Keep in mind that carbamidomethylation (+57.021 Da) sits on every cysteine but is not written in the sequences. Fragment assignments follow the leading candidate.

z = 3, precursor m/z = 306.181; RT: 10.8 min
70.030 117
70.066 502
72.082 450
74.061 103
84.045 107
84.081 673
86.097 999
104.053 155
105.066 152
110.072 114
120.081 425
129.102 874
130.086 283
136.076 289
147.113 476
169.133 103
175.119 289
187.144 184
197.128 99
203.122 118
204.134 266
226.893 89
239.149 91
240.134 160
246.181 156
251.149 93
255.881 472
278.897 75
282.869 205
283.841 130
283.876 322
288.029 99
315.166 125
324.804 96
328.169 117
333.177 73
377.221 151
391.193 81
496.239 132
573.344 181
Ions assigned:
- 147.113: y1
- 74.061: y1^2+
- 246.181: y2
- 377.221: y3
- 573.344: y5
- 129.102: y1-H2O
- 130.086: y1-NH3
- 328.169: int PVM
- 70.066: Imm-P
- 72.082: Imm-V
- 84.045: Imm-Q-NH3
- 84.081: Imm-K-NH3
- 104.053: Imm-M
Sequences that fit: {"SQKPVMVK": 0.99}
Modified residues: none
Monoisotopic mass: 915.5212 Da
Matched intensity: 44%
Bonds covered: 4 of 7
Protein: Large ribosomal subunit protein eL28 (RPL28, P46779)
Neutral mass: 915.521 Da

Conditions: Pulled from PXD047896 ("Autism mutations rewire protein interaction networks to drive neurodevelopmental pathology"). Derived from Homo sapiens. Sample details: method: Orbitrap Fusion Lumos, label-free. Peptides were generated by digestion with trypsin. Fragmentation | HCD.